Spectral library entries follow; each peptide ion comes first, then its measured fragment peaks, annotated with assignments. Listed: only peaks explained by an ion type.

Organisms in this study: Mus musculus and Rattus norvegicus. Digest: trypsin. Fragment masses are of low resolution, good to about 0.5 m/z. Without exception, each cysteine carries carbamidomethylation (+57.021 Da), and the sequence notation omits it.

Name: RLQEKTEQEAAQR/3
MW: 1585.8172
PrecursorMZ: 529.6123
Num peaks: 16
369.96 21 b6-H2O(2+)
374.17 29 y3
378.81 17 b6(2+)
398.31 38 b3
443.29 20 b7(2+)
445.32 100 y4
574.38 98 y5
575.41 24 y5+i
643.13 14 b11(2+)
655.46 90 b5
656.44 33 b5+i
702.51 71 y6
703.44 13 y6+i
716.14 14 y12(2+)
831.43 29 y7
932.63 15 y8
Estimated confidence: very high, 99%

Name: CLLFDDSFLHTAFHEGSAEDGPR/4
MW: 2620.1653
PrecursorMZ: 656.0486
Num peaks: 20
246.14 10 a2
274.14 4 b2
329.18 7 y3
387.17 8 b3
444.22 3 y4
527.82 4 y10(2+)
601.52 2 y11(2+)
620.07 11 y17(3+)
696.89 25 y19(3+)
739.89 12 y20-H2O(3+)
745.93 67 y20(3+)
756.04 11 y14(2+)
777.51 11 y21-H2O(3+)
783.63 100 y21(3+)
788.38 8 y8
789.43 3 y8+i
812.37 3 y15(2+)
929.62 3 y17(2+)
987.16 5 y18(2+)
1044.75 9 y19(2+)
Estimated confidence: very high, 99%